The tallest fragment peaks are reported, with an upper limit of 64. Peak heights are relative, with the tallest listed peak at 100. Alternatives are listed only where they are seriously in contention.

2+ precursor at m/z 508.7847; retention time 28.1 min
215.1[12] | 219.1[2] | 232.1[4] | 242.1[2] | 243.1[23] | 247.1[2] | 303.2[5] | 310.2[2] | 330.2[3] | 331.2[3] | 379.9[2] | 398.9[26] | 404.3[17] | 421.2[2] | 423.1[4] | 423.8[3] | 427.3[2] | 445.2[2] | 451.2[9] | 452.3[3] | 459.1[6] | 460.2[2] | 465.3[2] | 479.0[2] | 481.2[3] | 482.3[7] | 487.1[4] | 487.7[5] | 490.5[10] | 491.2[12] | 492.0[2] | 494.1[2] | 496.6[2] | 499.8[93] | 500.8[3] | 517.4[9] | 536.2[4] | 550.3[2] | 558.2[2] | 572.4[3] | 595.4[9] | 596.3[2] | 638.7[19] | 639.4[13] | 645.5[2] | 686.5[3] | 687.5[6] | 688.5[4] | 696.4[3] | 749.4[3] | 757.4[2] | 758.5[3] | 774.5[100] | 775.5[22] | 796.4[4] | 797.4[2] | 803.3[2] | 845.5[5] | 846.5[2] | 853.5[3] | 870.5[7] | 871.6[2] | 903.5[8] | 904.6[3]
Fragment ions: 331.2 y3 +AIK | 572.4 y5 +IQ | 687.5 y6 +D | 774.5 y7 +S | 903.5 y8 +E | 243.1 b2 +IE | 330.2 b3 +S | 445.2 b4 +D | 558.2 b5 +I | 686.5 b6 +Q | 870.5 b8 +AI | 427.3 b4-H2O | 853.5 b8-NH3 | 215.1 a2 | 499.8 parent-H2O 2+ | 775.5 y7 isotope | 871.6 b8 isotope | 904.6 y8 isotope
Top hit: IESDIQAIK
Match confidence: 0.99
Modified residues: none | Elemental formula: C44H77N11O16 | Mass error: -0.1 ppm | Intensity explained: 56% | Bond coverage: 7 of 8 | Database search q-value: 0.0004 | Precursor neutral mass: 1015.555 Da | Residues whose order the peaks leave open: A7-I8

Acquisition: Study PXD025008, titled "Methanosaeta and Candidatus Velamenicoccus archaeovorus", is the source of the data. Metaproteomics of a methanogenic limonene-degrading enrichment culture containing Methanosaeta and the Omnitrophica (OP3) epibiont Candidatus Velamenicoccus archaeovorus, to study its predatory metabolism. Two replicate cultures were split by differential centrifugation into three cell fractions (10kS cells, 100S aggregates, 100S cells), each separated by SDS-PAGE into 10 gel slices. Recorded for this sample: run type: fraction series; organism: Methanosaeta and Candidatus Velamenicoccus archaeovorus (enrichment culture); material: cells; medium: methanogenic medium with limonene as carbon source; fraction: gel slice 01. The digesting enzyme was trypsin. Instrument: LTQ Orbitrap Velos (fragmentation by CID). The fragment scans are low resolution (about ±0.5 m/z).